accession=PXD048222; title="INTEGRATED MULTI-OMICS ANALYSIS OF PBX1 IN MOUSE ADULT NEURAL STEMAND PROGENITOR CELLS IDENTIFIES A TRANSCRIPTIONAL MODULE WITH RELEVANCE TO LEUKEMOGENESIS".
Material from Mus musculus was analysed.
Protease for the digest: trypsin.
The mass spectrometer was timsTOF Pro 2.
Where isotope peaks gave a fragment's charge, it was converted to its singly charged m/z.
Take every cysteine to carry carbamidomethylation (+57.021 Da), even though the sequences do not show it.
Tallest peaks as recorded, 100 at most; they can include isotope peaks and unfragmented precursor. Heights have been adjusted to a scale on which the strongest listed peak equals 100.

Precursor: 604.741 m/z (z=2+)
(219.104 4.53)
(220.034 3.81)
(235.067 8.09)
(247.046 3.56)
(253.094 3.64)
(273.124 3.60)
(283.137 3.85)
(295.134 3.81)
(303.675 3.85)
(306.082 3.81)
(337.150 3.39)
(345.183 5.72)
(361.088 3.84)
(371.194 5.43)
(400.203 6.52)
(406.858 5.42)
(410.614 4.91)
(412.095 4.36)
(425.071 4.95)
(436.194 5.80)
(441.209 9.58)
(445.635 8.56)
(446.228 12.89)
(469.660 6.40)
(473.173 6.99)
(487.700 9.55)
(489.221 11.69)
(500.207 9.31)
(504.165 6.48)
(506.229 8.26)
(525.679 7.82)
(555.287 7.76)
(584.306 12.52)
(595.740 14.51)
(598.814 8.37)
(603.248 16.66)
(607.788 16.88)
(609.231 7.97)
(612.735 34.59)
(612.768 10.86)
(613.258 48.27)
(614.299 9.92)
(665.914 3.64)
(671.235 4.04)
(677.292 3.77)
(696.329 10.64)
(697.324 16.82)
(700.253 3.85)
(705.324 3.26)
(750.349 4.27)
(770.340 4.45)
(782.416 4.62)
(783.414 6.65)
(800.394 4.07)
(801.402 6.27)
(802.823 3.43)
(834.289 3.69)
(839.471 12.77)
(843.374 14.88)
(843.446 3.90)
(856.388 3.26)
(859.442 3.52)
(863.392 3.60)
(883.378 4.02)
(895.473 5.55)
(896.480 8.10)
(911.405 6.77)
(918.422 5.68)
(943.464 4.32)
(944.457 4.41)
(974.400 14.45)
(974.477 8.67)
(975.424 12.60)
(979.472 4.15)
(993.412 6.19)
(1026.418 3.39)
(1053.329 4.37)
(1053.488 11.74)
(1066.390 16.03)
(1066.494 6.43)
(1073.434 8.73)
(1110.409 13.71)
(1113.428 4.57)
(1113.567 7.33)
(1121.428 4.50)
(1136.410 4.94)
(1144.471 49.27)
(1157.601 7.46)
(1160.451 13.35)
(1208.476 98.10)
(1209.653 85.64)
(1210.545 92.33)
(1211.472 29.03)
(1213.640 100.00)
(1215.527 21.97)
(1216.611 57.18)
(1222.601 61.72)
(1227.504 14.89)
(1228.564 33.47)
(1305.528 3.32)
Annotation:
y4	446.23
y8++	487.70
precursor-H2O++	595.74
y6	696.33
b7	834.29
y7	843.37
y8	974.40
y9	1121.43
precursor	1208.48
Top candidate: SM(ox)MM(ox)SYAAER
Conf.: probable, 90%
Chemical formula: C47H77N13O18S3
Calculated monoisotopic mass: 1207.4672 Da
Bonds covered: 6 of 9
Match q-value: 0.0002
Observed mass: 1207.467 Da
Order not shown by the fragments: S5-Y6, A8-R10